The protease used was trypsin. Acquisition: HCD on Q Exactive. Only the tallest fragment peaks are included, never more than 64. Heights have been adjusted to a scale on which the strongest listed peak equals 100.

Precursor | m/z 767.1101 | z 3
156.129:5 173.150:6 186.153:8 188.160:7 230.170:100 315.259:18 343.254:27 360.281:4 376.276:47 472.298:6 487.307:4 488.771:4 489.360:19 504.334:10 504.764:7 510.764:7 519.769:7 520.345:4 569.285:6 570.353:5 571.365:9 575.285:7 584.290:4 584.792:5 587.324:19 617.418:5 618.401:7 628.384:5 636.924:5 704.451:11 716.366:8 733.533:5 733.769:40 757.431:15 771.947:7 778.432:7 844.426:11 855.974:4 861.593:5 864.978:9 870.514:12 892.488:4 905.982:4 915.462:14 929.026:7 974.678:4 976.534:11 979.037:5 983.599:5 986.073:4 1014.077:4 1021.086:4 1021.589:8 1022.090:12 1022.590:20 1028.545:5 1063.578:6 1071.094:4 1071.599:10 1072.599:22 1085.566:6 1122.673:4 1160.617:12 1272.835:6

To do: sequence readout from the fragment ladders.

Neutral mass 2298.308 Da (precursor m/z 767.1101, 3+).

y ladder as read from the C-terminus, with water plus a proton (19.018) as the base:
y1 376.276: +357.258 = K(+229.16)
y2 489.360: +113.084 = L/I
y3 618.401: +129.041 = E
y4 778.432: +160.031 = C(+57.02)
y6 976.534: +198.102 = tentatively P + T, order unknown
y8 1160.617: +184.083 = tentatively P + S, order unknown
MH+ - last y ion: 1138.70 = residues not identified by this step

Take a proton (1.007) as the start and read the b series from the N-terminus:
b1 343.254: +342.247 = L/I with the terminal +229.16
b ion 571.365: +228.111 = tentatively D + L/I, or E + V, or M + P, order unknown
b ion 628.384: +57.019 = G
b ion 757.431: +129.047 = E
b ion 870.514: +113.083 = L/I
b ion 983.599: +113.085 = L/I

From b 983.599, y 1160.617 and the neutral mass: 156.11 = R

From these steps alone: [TMT6plex]-L{228.111}GELLR{184.083}{198.102}C[Carbamidomethyl]ELK[TMT6plex]. I and L are not distinguished.

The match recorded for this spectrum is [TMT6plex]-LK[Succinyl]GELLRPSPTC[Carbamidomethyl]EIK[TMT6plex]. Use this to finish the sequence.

Gap 228.111 -> K[Succinyl] (228.111)
Gap 184.083 -> PS (184.085)
Gap 198.102 -> PT (198.100)
The peptide's calculated mass is 2298.302 Da.

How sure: good, 90%
What each peak is: 376.276 (y1) | 489.360 (y2) | 618.401 (y3) | 778.432 (y4) | 976.534 (y6) | 488.771 (y6^2) | 1160.617 (y8) | 771.947 (y11^2) | 864.978 (y13^2) | 979.037 (y14^2) | 343.254 (b1) | 571.365 (b2) | 628.384 (b3) | 757.431 (b4) | 870.514 (b5) | 983.599 (b6) | 570.353 (b7^2) | 905.982 (b13^2) | 855.974 (y13-H2O^2) | 1122.673 (b7-NH3) | 315.259 (a1) | 230.170 (whole tag)